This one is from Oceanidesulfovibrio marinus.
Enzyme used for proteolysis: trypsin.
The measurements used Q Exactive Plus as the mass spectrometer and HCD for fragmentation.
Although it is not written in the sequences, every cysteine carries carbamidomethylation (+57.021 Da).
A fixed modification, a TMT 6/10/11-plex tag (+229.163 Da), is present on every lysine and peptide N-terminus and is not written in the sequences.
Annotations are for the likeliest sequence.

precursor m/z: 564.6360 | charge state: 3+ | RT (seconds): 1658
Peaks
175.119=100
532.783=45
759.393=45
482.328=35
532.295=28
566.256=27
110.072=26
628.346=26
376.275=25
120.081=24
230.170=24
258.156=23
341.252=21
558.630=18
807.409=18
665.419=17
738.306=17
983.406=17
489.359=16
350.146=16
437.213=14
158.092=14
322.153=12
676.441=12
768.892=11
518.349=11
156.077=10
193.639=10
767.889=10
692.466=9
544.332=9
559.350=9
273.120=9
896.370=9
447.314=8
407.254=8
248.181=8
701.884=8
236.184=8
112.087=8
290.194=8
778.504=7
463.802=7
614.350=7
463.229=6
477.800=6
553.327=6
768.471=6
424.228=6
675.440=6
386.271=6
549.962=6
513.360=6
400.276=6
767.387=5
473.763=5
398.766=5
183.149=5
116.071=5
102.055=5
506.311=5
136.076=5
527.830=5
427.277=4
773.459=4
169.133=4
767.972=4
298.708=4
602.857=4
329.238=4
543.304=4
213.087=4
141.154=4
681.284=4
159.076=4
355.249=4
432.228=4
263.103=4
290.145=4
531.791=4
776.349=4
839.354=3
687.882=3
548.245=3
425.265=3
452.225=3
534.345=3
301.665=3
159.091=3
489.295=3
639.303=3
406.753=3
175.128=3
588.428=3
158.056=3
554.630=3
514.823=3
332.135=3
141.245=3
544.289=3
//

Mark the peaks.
{"175.119": "y1+ +R", "290.145": "y2+ +D", "437.213": "y3+ +F", "566.256": "y4+ +E", "681.284": "y5+ +D", "738.306": "y6+ +G", "839.354": "y7+ +T", "896.370": "y8+ +G", "983.406": "y9+ +S", "386.271": "b1+ +R", "193.639": "b1++", "298.708": "b3++ +IP", "355.249": "b4++ +L", "398.766": "b5++ +S", "427.277": "b6++ +G", "477.800": "b7++ +T", "506.311": "b8++ +G", "628.346": "b10++ +DE", "701.884": "b11++ +F", "759.393": "b12++ +D", "158.092": "y1-NH3+", "273.120": "y2-NH3+", "548.245": "y4-H2O+", "482.328": "b2-NH3+", "290.194": "b3-NH3++", "692.466": "b4-NH3+", "558.630": "prec-H2O+++", "159.076": "GT internal", "263.103": "FD internal", "102.055": "immonium E", "112.087": "immonium R-NH3", "120.081": "immonium F", "230.170": "tag ion"}

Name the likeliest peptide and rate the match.
* RIPLSGTGDEFDR, probability 99%